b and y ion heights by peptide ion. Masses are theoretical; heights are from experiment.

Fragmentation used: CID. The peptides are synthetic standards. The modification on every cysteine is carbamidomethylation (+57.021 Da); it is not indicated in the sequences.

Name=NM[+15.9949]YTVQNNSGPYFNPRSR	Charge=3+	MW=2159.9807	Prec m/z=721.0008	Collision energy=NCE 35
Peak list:
moz:258.16, y:1, ion:y4^2 / moz:262.09, y:11, ion:b2 / moz:315.18, y:3, ion:y5^2 / moz:388.71, y:2, ion:y6^2 / moz:425.15, y:5, ion:b3 / moz:518.77, y:3, ion:y8^2 / moz:526.20, y:4, ion:b4 / moz:547.28, y:5, ion:y9^2 / moz:590.80, y:6, ion:y10^2 / moz:647.82, y:6, ion:y11^2
moz:704.84, y:21, ion:y12^2 / moz:753.32, y:2, ion:b6 / moz:768.87, y:47, ion:y13^2 / moz:818.40, y:24, ion:y14^2 / moz:868.93, y:42, ion:y15^2 / moz:950.43, y:100, ion:b16^2

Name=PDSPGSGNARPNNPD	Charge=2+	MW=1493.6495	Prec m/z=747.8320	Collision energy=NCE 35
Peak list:
moz:213.09, y:2, ion:b2 / moz:231.10, y:15, ion:y2 / moz:300.12, y:9, ion:b3 / moz:345.14, y:8, ion:y3 / moz:397.17, y:3, ion:b4 / moz:470.22, y:3, ion:b10^2 / moz:477.72, y:1, ion:y9^2 / moz:518.74, y:5, ion:b11^2 / moz:521.24, y:6, ion:y10^2 / moz:541.23, y:2, ion:b6
moz:549.75, y:4, ion:y11^2 / moz:556.24, y:40, ion:y5 / moz:575.77, y:5, ion:b12^2 / moz:598.25, y:75, ion:b7 / moz:632.79, y:96, ion:b13^2 / moz:641.79, y:100, ion:y13^2 / moz:681.31, y:34, ion:b14^2 / moz:699.31, y:23, ion:y14^2 / moz:712.34, y:28, ion:y6 / moz:783.37, y:20, ion:y7
moz:897.42, y:9, ion:y8 / moz:939.43, y:59, ion:b10 / moz:954.44, y:17, ion:y9 / moz:1036.48, y:4, ion:b11 / moz:1041.47, y:12, ion:y10 / moz:1098.49, y:10, ion:y11 / moz:1150.52, y:7, ion:b12 / moz:1195.55, y:41, ion:y12 / moz:1264.57, y:32, ion:b13 / moz:1282.58, y:8, ion:y13

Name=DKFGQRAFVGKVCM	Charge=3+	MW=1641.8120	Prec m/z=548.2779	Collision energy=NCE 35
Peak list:
moz:244.13, y:6, ion:b2 / moz:310.09, y:7, ion:y2 / moz:366.69, y:1, ion:b6^2 / moz:391.20, y:7, ion:b3 / moz:402.21, y:3, ion:b7^2 / moz:409.16, y:2, ion:y3 / moz:475.75, y:4, ion:b8^2 / moz:525.28, y:5, ion:b9^2 / moz:534.28, y:3, ion:y9^2 / moz:537.25, y:21, ion:y4
moz:576.28, y:2, ion:b5 / moz:594.27, y:9, ion:y5 / moz:598.31, y:4, ion:y10^2 / moz:617.84, y:6, ion:b11^2 / moz:626.82, y:39, ion:y11^2 / moz:667.37, y:5, ion:b12^2 / moz:693.34, y:7, ion:y6 / moz:700.35, y:100, ion:y12^2 / moz:747.39, y:7, ion:b13^2 / moz:764.40, y:1, ion:y13^2
moz:840.41, y:2, ion:y7

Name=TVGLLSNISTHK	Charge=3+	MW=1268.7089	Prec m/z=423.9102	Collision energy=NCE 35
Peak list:
moz:201.12, y:7, ion:b2 / moz:393.71, y:1, ion:y7^2 / moz:450.25, y:4, ion:y8^2 / moz:535.30, y:100, ion:y10^2 / moz:585.34, y:2, ion:y5

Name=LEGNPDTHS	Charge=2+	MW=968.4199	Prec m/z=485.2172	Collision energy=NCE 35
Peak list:
moz:243.13, y:45, ion:b2 / moz:278.62, y:1, ion:y5^2 / moz:300.16, y:4, ion:b3 / moz:344.16, y:10, ion:y3 / moz:414.20, y:35, ion:b4 / moz:428.68, y:3, ion:y8^2 / moz:432.70, y:7, ion:b8^2 / moz:459.18, y:2, ion:y4 / moz:556.24, y:64, ion:y5 / moz:626.28, y:9, ion:b6
moz:670.28, y:5, ion:y6 / moz:727.30, y:100, ion:y7 / moz:856.34, y:6, ion:y8

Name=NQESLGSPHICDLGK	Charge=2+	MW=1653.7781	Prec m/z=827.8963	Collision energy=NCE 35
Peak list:
moz:243.11, y:4, ion:b2 / moz:317.22, y:11, ion:y3 / moz:372.15, y:12, ion:b3 / moz:421.71, y:2, ion:y7^2 / moz:432.25, y:6, ion:y4 / moz:459.18, y:6, ion:b4 / moz:470.24, y:1, ion:y8^2 / moz:475.72, y:2, ion:b9^2 / moz:513.76, y:2, ion:y9^2 / moz:532.26, y:1, ion:b10^2
moz:542.27, y:2, ion:y10^2 / moz:572.27, y:6, ion:b5 / moz:592.28, y:36, ion:y5 / moz:612.28, y:5, ion:b11^2 / moz:629.29, y:5, ion:b6 / moz:642.32, y:6, ion:y12^2 / moz:669.79, y:2, ion:b12^2 / moz:705.36, y:18, ion:y6 / moz:706.85, y:20, ion:y13^2 / moz:716.32, y:12, ion:b7
moz:726.33, y:4, ion:b13^2 / moz:754.84, y:3, ion:b14^2 / moz:770.87, y:5, ion:y14^2 / moz:813.37, y:2, ion:b8 / moz:842.42, y:5, ion:y7 / moz:939.47, y:91, ion:y8 / moz:950.43, y:11, ion:b9 / moz:1026.50, y:33, ion:y9 / moz:1063.52, y:28, ion:b10 / moz:1083.53, y:100, ion:y10
moz:1196.61, y:26, ion:y11 / moz:1223.55, y:11, ion:b11 / moz:1283.64, y:33, ion:y12 / moz:1338.57, y:24, ion:b12 / moz:1412.68, y:17, ion:y13 / moz:1451.66, y:14, ion:b13 / moz:1508.68, y:5, ion:b14

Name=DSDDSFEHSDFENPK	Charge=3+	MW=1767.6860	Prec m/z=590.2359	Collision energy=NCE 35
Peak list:
moz:203.07, y:6, ion:b2 / moz:318.09, y:4, ion:b3 / moz:358.21, y:1, ion:y3 / moz:433.12, y:3, ion:b4 / moz:487.25, y:8, ion:y4 / moz:520.15, y:2, ion:b5 / moz:551.74, y:14, ion:y9^2 / moz:568.19, y:6, ion:b10^2 / moz:625.28, y:17, ion:y10^2 / moz:634.32, y:6, ion:y5
moz:668.79, y:27, ion:y11^2 / moz:726.31, y:21, ion:y12^2 / moz:783.82, y:100, ion:y13^2 / moz:836.38, y:1, ion:y7

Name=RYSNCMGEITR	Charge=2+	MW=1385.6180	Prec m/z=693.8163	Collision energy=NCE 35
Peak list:
moz:276.17, y:25, ion:y2 / moz:389.25, y:38, ion:y3 / moz:433.70, y:12, ion:y7^2 / moz:490.72, y:25, ion:y8^2 / moz:499.69, y:25, ion:b8^2 / moz:518.29, y:25, ion:y4 / moz:521.25, y:38, ion:b4 / moz:534.23, y:12, ion:y9^2 / moz:556.24, y:12, ion:b9^2 / moz:575.31, y:25, ion:y5
moz:606.76, y:38, ion:b10^2 / moz:615.77, y:25, ion:y10^2 / moz:706.36, y:38, ion:y6 / moz:812.32, y:38, ion:b6 / moz:866.39, y:25, ion:y7 / moz:869.34, y:25, ion:b7 / moz:980.43, y:100, ion:y8 / moz:998.38, y:75, ion:b8 / moz:1067.46, y:38, ion:y9 / moz:1111.47, y:50, ion:b9
moz:1212.51, y:62, ion:b10 / moz:1230.52, y:50, ion:y10

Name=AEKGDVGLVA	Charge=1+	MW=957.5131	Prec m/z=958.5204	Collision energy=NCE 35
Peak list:
moz:501.23, y:9, ion:b5 / moz:600.30, y:23, ion:b6 / moz:657.32, y:5, ion:b7 / moz:758.44, y:11, ion:y8 / moz:770.40, y:41, ion:b8 / moz:869.47, y:100, ion:b9 / moz:887.48, y:2, ion:y9

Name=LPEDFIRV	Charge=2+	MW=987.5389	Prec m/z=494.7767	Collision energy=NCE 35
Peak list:
moz:211.14, y:3, ion:b2 / moz:274.19, y:4, ion:y2 / moz:340.19, y:2, ion:b3 / moz:387.27, y:3, ion:y3 / moz:436.24, y:5, ion:b7^2 / moz:438.23, y:100, ion:y7^2 / moz:455.21, y:2, ion:b4 / moz:534.34, y:4, ion:y4 / moz:649.37, y:8, ion:y5 / moz:778.41, y:13, ion:y6
moz:875.46, y:5, ion:y7

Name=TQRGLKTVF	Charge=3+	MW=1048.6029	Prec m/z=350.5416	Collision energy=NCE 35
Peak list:
moz:166.09, y:63, ion:y1 / moz:230.11, y:4, ion:b2 / moz:265.15, y:6, ion:y2 / moz:278.66, y:2, ion:b5^2 / moz:332.71, y:5, ion:y6^2 / moz:342.71, y:10, ion:b6^2 / moz:386.21, y:1, ion:b3 / moz:393.24, y:5, ion:b7^2 / moz:410.76, y:18, ion:y7^2 / moz:443.24, y:100, ion:b4
moz:474.78, y:57, ion:y8^2 / moz:494.30, y:5, ion:y4 / moz:556.32, y:15, ion:b5 / moz:684.42, y:7, ion:b6

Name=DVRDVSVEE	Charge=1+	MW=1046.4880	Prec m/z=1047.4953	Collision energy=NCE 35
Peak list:
moz:371.20, y:2, ion:b3 / moz:486.23, y:3, ion:b4 / moz:585.30, y:1, ion:b5 / moz:771.40, y:2, ion:b7 / moz:833.40, y:3, ion:y7 / moz:900.44, y:16, ion:b8 / moz:932.47, y:100, ion:y8

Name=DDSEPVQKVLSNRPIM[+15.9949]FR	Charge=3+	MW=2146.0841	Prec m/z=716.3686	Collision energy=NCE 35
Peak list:
moz:231.06, y:1, ion:b2 / moz:318.09, y:2, ion:b3 / moz:447.14, y:1, ion:b4 / moz:518.77, y:2, ion:y8^2 / moz:544.19, y:1, ion:b5 / moz:575.31, y:7, ion:y9^2 / moz:624.85, y:6, ion:y10^2 / moz:656.82, y:10, ion:b12^2 / moz:688.90, y:6, ion:y11^2 / moz:734.87, y:1, ion:b13^2
moz:752.92, y:16, ion:y12^2 / moz:802.46, y:6, ion:y13^2 / moz:850.99, y:100, ion:y14^2 / moz:915.51, y:7, ion:y15^2 / moz:959.02, y:10, ion:y16^2